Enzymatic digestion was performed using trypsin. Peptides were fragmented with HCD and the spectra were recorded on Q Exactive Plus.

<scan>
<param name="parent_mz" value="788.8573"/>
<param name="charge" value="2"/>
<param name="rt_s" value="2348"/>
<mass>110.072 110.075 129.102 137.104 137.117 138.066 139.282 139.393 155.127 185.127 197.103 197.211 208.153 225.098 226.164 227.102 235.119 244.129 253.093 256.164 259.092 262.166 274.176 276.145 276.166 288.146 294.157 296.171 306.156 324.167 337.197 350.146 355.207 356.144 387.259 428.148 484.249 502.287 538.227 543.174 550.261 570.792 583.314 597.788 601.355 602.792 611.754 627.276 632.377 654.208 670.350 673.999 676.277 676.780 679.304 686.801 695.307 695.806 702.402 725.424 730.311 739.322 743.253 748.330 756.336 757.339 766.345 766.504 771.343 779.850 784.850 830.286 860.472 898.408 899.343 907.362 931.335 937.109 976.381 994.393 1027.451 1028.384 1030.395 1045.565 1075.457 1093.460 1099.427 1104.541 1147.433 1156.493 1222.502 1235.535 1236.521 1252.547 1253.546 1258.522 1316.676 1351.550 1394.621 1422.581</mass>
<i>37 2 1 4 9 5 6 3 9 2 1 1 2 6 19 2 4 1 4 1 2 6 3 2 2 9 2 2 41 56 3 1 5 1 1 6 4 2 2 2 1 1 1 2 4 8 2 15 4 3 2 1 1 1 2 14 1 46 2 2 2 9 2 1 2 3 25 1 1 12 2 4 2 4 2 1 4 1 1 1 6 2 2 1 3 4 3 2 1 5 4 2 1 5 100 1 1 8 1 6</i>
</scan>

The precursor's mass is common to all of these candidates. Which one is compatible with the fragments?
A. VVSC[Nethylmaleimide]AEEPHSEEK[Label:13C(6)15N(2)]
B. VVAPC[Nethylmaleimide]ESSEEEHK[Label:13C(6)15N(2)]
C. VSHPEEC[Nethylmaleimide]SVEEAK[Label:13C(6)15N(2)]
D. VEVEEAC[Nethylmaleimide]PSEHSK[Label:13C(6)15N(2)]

The answer is C. Ion matches (b and y): 3 for A, 9 for B, 24 for C and 3 for D.

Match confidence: 99%
Ions assigned: 155.127 y1 | 226.164 y2 | 355.207 y3 | 484.249 y4 | 583.314 y5 | 670.350 y6 | 898.408 y7 | 1027.451 y8 | 1156.493 y9 | 1253.546 y10 | 627.276 y10^2 | 695.806 y11^2 | 739.322 y12^2 | 324.167 b3 | 550.261 b5 | 679.304 b6 | 907.362 b7 | 994.393 b8 | 1093.460 b9 | 1222.502 b10 | 611.754 b10^2 | 1351.550 b11 | 676.277 b11^2 | 1422.581 b12 | 137.117 y1-18 | 208.153 y2-18 | 337.197 y3-18 | 1235.535 y10-18 | 1236.521 y10-17 | 686.801 y11-18^2 | 730.311 y12-18^2 | 306.156 b3-18 | 976.381 b8-18 | 1075.457 b9-18 | 538.227 b9-18^2 | 296.171 a3 | 779.850 p-18^2 | 197.103 int SH-28 | 225.098 int SH | 227.102 int PE | 235.119 int HP | 259.092 int EE | 356.144 int PEE | 110.072 imm. H | 676.780 b11^2 13C